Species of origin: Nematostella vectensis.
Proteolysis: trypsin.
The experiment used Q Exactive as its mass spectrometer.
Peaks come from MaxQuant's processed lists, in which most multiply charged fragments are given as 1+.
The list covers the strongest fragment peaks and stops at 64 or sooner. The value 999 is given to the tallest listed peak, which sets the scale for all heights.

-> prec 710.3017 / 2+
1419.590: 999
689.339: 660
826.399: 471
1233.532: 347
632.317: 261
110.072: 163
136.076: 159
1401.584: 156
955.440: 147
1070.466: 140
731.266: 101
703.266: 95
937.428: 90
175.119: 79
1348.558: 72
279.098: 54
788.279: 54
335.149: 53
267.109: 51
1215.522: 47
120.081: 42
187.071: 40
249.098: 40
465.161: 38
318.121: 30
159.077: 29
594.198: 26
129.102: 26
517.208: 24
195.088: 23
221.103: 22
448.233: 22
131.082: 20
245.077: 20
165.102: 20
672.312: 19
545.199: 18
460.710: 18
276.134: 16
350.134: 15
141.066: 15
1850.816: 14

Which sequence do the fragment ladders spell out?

Charge 2+ and m/z 710.3017 put the neutral mass of the precursor at 1418.589 Da.

y ions read from the C-terminal end; the starting point is water plus a proton (19.018):
y1 175.119: +156.101 = R
y2 335.149: +160.030 = C(+57.02)
y3 448.233: +113.084 = L/I
y5 632.317: +184.084 = maybe P + S; order not shown
y6 689.339: +57.022 = G
y7 826.399: +137.060 = H
y8 955.440: +129.041 = E
y9 1070.466: +115.026 = D
y10 1233.532: +163.066 = Y
y11 1348.558: +115.026 = D
MH+ minus the last y ion: 71.04 = A

b ladder (N-terminus first), start = proton (1.007):
b? 187.071: +186.064 = maybe W, or A + D, or E + G; order not shown
b? 350.134: +163.063 = Y
b? 465.161: +115.027 = D
b? 594.198: +129.037 = E
b? 731.266: +137.068 = H
b? 788.279: +57.013 = G

Putting the steps together: ADYDEHG[gap 184.084]LC[+57.0215]R. This is not a full sequence. L stands for leucine or isoleucine, which have the same mass.

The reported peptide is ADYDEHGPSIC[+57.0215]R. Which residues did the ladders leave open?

Gap 184.084 -> PS (184.085)
The whole peptide comes to 1418.588 Da, against 1418.589 measured.

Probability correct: 0.99
Peak assignments: 175.119 [y1], 335.149 [y2], 448.233 [y3], 632.317 [y5], 689.339 [y6], 826.399 [y7], 955.440 [y8], 1070.466 [y9], 1233.532 [y10], 1348.558 [y11], 187.071 [b2], 350.134 [b3], 465.161 [b4], 594.198 [b5], 731.266 [b6], 788.279 [b7], 318.121 [y2-NH3], 672.312 [y6-NH3], 937.428 [y8-H2O], 1215.522 [y10-H2O], 159.077 [a2], 703.266 [a6], 1419.590 [precursor], 195.088 [internal-HG], 245.077 [internal-DE], 249.098 [internal-EH-H2O], 267.109 [internal-EH], 279.098 [internal-DY], 545.199 [internal-YDEH], 110.072 [H immonium], 136.076 [Y immonium]